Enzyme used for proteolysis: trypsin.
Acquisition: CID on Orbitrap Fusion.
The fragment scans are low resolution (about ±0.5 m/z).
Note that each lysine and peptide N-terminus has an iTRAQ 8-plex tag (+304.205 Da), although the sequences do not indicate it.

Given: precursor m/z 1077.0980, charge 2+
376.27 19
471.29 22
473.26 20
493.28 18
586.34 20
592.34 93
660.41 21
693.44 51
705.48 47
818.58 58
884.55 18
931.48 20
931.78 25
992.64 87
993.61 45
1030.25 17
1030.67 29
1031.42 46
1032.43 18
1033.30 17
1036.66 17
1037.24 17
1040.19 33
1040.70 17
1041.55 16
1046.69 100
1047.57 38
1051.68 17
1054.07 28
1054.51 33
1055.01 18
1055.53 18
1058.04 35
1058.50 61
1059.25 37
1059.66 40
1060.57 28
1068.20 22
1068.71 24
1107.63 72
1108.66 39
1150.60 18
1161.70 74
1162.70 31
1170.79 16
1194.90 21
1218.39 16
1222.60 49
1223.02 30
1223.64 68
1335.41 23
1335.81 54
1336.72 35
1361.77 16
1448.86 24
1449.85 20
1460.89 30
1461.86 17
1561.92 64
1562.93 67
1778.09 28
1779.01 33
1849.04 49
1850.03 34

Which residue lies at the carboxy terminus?
Arginine, i.e. R.

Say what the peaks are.
| m/z | ion |
|---|---|
| 493.28 | y(4) |
| 693.44 | y(6) |
| 992.64 | y(9) |
| 1107.63 | y(10) |
| 1222.60 | y(11) |
| 1335.81 | y(12) |
| 1448.86 | y(13) |
| 1561.92 | y(14) |
| 1778.09 | y(16) |
| 376.27 | b(1) |
| 592.34 | b(3) |
| 705.48 | b(4) |
| 818.58 | b(5) |
| 931.78 | b(6) |
| 1046.69 | b(7) |
| 1161.70 | b(8) |
| 1361.77 | b(10) |
| 1460.89 | b(11) |
| 1068.20 | precursor-H2O++ |
| 993.61 | y(9) isotope |
| 1047.57 | b(7) isotope |
| 1108.66 | y(10) isotope |
| 1162.70 | b(8) isotope |
| 1336.72 | y(12) isotope |
| 1449.85 | y(13) isotope |
| 1461.86 | b(11) isotope |
| 1562.93 | y(14) isotope |
| 1779.01 | y(16) isotope |

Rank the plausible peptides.
ATDLLLDDSLVSLFGNR, probability 99%